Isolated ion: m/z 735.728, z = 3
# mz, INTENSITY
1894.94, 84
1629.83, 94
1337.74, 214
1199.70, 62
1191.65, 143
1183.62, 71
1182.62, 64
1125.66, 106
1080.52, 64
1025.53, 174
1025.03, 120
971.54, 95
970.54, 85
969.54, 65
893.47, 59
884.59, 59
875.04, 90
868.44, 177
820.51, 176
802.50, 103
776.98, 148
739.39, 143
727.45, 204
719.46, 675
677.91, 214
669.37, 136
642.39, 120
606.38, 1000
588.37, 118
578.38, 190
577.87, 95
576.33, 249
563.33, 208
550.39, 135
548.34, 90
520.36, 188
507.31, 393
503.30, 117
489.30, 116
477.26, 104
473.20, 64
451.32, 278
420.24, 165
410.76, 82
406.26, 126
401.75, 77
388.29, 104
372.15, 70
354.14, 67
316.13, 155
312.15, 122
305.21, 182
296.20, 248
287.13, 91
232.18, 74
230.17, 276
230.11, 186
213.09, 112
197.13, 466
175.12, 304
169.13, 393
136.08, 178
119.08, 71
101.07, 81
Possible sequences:
#1 [TMTpro]-DGVYEPDFEK[TMTpro]LER, 99%
Monoisotopic mass: 2204.1610 Da
Cleavages seen: 7 of 12
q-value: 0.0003
Stretches of unproven order: P6-D7, F8-E12
Identified fragments:
136.08 → immonium Y
175.12 → y1+
287.13 → y2-NH3+
305.21 → whole tag
420.24 → b1+
477.26 → b2+
548.34 → a3+
563.33 → y6++
576.33 → b3+
669.37 → y8++
739.39 → b4+
868.44 → b5+
893.47 → y12++
1080.52 → b7+
1125.66 → y6+
1337.74 → y8+
1629.83 → y10+

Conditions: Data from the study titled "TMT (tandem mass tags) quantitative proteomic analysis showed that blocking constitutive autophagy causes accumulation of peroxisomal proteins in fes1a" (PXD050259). This one is from Arabidopsis thaliana. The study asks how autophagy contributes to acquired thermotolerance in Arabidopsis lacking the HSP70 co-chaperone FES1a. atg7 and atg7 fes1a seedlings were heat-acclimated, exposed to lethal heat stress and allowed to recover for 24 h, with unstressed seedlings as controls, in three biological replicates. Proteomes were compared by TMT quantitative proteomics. Experimental condition: material: seedlings; medium: MS solid medium. The enzyme used for digestion was trypsin. Note that the data were acquired on Q Exactive HF with HCD fragmentation.